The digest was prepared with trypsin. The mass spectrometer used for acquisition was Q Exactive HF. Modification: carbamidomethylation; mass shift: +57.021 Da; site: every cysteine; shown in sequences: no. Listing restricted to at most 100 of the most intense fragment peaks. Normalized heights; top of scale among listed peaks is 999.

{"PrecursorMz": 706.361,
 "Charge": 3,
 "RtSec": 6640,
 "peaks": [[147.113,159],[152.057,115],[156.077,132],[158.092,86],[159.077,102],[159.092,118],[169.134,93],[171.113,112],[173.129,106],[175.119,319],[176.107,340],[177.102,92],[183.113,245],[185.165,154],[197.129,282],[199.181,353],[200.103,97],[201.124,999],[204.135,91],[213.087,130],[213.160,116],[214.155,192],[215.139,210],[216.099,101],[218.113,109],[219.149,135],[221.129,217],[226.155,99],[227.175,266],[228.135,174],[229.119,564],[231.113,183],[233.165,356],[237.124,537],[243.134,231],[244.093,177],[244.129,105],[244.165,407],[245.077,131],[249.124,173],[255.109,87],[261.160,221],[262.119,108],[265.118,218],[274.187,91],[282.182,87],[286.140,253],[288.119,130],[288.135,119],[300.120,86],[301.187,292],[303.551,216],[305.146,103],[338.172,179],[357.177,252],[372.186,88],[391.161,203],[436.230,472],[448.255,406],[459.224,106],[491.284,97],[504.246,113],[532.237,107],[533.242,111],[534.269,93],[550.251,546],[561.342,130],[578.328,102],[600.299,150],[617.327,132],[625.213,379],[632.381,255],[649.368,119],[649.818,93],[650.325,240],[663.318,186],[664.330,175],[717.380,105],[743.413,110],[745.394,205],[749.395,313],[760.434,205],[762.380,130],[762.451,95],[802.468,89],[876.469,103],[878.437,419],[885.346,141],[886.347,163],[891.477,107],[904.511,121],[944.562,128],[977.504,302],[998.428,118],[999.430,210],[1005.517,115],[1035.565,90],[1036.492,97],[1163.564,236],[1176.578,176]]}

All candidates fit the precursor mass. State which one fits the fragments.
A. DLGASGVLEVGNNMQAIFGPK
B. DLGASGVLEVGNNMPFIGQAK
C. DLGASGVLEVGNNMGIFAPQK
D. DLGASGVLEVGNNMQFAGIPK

Best fit: A

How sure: 99%
Assigned peaks: 147.11 = y(1), 201.12 = a(2), 216.10 = int. GAS, 226.16 = y(2)-H2O, 229.12 = b(2), 244.13 = int. SGV, 244.17 = y(2), 286.14 = b(3), 301.19 = y(3), 357.18 = b(4), 448.26 = y(4), 561.34 = y(5), 600.30 = b(7), 632.38 = y(6), 743.41 = y(7)-NH3, 760.43 = y(7), 891.48 = y(8), 1005.52 = y(9), 1176.58 = y(11)
Further peaks fit a co-eluting peptide: TYLSWLAQVGFK, charge 2, m/z 706.88; its peaks: 265.12 = b(2), 578.33 = y(5), 649.37 = y(6), 762.45 = y(7), 1035.57 = y(9)